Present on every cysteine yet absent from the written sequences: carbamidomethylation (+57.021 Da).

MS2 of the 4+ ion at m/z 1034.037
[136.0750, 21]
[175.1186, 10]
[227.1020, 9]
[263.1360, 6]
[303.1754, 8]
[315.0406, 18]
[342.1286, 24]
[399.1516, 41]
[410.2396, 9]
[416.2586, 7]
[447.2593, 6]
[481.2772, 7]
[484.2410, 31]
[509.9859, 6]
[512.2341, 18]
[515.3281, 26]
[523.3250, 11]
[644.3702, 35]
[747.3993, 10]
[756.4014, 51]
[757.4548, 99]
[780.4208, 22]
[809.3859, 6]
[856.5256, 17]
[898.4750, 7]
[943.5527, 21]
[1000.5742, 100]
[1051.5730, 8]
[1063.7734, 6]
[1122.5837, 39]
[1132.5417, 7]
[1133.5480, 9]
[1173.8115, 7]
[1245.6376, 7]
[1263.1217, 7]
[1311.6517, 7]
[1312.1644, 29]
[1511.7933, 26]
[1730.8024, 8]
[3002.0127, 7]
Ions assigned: {"imm(Y)": 136.0750, "y1": 175.1186, "int. PE": 227.1020, "y2": 303.1754, "int. PED": 342.1286, "int. PEDG": 399.1516, "y3": 416.2586, "int. PEDGI": 512.2341, "y4": 515.3281, "b6": 523.3250, "y5": 644.3702, "y14-H2O++": 747.3993, "y14++": 756.4014, "y6": 757.4548, "b9": 780.4208, "y7": 856.5256, "y8": 943.5527, "y9": 1000.5742, "b12": 1051.5730, "b25++": 1311.6517, "y14": 1511.7933}
Match: IAGPLAAADISAYYISTFNFDHALVPEDGIGSVIEVLQR
Est. probability: 0.90
PTMs: none; Elemental formula: C189H290N46O58; Theoretical neutral mass: 4132.1157 Da; Matched intensity: 72%; Cleavages seen: 13 of 38; Protein: Cytosolic arginine sensor for mTORC1 subunit 1 (CASTOR1, Q8WTX7); Position in protein: 284-322

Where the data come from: Species: Homo sapiens. Fragmentation technique: HCD.